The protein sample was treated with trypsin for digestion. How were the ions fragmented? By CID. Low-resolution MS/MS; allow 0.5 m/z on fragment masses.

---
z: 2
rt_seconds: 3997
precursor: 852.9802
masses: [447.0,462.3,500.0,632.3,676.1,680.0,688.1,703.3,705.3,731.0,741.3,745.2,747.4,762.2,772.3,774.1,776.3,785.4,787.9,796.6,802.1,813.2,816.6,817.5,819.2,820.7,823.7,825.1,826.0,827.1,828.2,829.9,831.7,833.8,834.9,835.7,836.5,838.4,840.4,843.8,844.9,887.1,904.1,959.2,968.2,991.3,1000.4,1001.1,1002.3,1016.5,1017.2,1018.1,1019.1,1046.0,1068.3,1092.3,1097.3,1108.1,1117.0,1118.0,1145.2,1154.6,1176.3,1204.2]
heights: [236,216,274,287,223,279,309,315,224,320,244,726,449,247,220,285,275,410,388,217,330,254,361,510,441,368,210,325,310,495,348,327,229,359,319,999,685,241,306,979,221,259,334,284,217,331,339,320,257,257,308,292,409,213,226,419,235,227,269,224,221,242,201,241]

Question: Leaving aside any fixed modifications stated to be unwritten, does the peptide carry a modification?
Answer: No, none to report.

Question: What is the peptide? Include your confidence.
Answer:
- LAYVLQGTGVAGIEVSK (prob. 99%)

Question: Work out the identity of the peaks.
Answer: 447.0 is b4 | 462.3 is y4 | 632.3 is y6 | 703.3 is y7 | 796.6 is y16 2+ | 843.8 is parent-H2O 2+